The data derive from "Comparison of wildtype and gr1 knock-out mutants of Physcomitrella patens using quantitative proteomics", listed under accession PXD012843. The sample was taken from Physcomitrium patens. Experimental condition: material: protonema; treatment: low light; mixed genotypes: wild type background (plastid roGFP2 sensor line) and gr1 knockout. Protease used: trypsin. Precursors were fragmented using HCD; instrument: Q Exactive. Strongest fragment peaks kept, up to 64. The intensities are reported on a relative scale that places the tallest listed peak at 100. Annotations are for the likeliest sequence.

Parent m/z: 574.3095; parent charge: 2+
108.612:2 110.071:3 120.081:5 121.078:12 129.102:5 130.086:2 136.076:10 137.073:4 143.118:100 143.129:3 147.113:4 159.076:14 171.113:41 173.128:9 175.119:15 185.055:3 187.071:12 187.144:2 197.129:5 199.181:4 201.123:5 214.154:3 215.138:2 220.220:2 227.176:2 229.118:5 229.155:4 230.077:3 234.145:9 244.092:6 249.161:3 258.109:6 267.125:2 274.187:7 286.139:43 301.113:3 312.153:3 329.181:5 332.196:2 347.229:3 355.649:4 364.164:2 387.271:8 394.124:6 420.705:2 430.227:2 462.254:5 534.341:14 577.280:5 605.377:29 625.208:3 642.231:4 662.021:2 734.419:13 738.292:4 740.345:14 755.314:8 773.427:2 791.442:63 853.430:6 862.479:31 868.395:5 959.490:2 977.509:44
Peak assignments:
y1 175.119
y2 274.187
y3 387.271
y4 534.341
y5 605.377
y6 734.419
y7 791.442
y8 862.479
y9 977.509
b2 171.113
b3 286.139
y7-18 773.427
y9-18 959.490
a2 143.118
int(DA-28) 159.076
int(DA) 187.071
int(LD-28) 201.123
int(LD) 229.118
int(DAG) 244.092
int(AGE) 258.109
int(AFI) 332.196
imm(F) 120.081
ID: GLDAGEAFIVR
Reliability: 0.99
Modified residues: none
Monoisotopic mass: 1146.6033 Da
Share of listed intensity explained: 72%
Taxon: Physcomitrium patens
Termini: one end was not made by the enzyme
Order not fixed by the main ion series: G1-L2